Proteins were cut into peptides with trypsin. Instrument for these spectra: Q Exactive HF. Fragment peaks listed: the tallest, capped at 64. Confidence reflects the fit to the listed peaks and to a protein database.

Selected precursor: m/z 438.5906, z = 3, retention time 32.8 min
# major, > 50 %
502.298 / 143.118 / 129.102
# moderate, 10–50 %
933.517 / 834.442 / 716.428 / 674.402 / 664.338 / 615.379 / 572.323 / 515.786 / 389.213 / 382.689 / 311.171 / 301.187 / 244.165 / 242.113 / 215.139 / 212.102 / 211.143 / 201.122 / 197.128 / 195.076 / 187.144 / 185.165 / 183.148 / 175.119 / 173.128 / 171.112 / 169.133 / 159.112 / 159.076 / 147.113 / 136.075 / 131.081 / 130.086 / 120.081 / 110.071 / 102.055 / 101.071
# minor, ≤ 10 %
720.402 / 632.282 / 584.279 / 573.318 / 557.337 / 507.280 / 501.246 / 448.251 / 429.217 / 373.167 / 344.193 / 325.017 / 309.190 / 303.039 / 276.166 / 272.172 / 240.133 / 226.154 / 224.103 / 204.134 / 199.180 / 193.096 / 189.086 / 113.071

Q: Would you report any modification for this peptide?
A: No, none to report.

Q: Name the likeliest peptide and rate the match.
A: AVLPVNYQKPGK (0.99)

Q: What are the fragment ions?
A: 147.11: y1, 204.13: y2, 301.19: y3, 557.34: y5, 720.40: y6, 834.44: y7, 933.52: y8, 515.79: y9^2, 344.19: y9^3, 572.32: y10^2, 171.11: b2, 129.10: y1-H2O, 130.09: y1-NH3, 507.28: y9-NH3^2, 143.12: a2, 311.17: int(PVN), 101.07: imm Q, 136.08: imm Y